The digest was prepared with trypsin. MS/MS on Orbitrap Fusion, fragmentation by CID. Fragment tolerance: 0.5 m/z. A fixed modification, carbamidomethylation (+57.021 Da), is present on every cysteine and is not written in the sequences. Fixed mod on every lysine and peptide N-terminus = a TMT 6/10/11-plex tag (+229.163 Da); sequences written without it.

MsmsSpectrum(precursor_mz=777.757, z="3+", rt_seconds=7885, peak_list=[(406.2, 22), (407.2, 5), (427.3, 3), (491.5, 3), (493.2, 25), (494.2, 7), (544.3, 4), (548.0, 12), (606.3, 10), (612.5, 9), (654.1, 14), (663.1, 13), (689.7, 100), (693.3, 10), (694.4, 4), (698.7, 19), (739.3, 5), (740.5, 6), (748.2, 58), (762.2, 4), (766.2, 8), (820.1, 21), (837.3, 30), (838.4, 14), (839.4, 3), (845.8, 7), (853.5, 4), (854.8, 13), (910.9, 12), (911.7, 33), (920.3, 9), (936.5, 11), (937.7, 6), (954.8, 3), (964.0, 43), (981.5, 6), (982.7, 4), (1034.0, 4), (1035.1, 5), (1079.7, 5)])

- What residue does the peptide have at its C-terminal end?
  Arginine (R)

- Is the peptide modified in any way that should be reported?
  None.

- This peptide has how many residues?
  21 amino acid residues.

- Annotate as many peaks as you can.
  406.2 y3 +CAR
493.2 y4 +S
606.3 y5 +I
693.3 y6 +S
837.3 y8 +GS
936.5 y9 +V
845.8 y16^2
544.3 b4
740.5 b6 +PV
853.5 b7 +L
981.5 b8 +Q
548.0 b9^2 +L
612.5 b10^2 +E
663.1 b11^2 +T
698.7 b12^2 +A
748.2 b13^2 +V
820.1 b15^2 +GS
920.3 b17^2 +SI
964.0 b18^2 +S
654.1 b11-H2O^2
689.7 b12-H2O^2
910.9 b17-H2O^2
407.2 y3 M+1
494.2 y4 M+1
694.4 y6 M+1
838.4 y8 M+1
937.7 y9 M+1
982.7 b8 M+1

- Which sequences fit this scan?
  VGGTPVLQLETAVGSSISCAR (near certain)

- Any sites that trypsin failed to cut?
  None were missed.

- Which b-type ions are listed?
  b4, b6, b7, b8, b9, b10, b11, b12, b13, b15, b17 and b18.

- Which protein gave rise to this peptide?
  UTP--glucose-1-phosphate uridylyltransferase (PAPYR_4416, A0ABQ8UMH6), residues 318 to 338.